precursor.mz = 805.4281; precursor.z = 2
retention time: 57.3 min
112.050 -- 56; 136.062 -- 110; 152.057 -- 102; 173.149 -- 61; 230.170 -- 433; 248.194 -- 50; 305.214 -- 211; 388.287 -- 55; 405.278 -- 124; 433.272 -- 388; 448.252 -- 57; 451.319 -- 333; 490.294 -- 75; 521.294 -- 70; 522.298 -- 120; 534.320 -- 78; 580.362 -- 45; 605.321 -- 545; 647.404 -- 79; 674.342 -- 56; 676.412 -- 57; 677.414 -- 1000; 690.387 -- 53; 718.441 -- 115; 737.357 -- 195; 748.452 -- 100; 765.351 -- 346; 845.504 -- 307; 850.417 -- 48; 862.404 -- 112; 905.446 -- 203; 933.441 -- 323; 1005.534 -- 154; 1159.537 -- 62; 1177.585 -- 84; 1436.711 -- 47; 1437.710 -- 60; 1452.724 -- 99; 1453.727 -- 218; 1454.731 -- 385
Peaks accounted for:
- 305.214: intact tag
- 405.278: a1
- 433.272: b1
- 451.319: y1
- 490.294: b2
- 580.362: y2
- 605.321: b3
- 677.414: y3
- 737.357: a4
- 748.452: y4
- 765.351: b4
- 845.504: y5
- 862.404: b5
- 905.446: a6
- 933.441: b6
- 1005.534: y6
- 1159.537: b8
- 1177.585: y8
What it could be:
  (tmtpro)-QGDC(cam)PAPEK(tmtpro) [99%]
Modifications: a TMTpro tag on the N-terminus, carbamidomethylation on C4 and a TMTpro tag on K9
Formula: C56[13C]14H114N14[15N]4O22S
Monoisotopic mass: 1608.8427 Da
Bond coverage: 8 of 8
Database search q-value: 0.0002
Protein match: Anosmin-1 (ANOS1, P23352)
Neutral mass: 1608.842 Da

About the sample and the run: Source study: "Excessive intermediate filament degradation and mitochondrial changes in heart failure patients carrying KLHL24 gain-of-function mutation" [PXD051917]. Organism: Homo sapiens. The protease here was trypsin. Mass spectrometer: Orbitrap Exploris 480. Fragmentation method: HCD.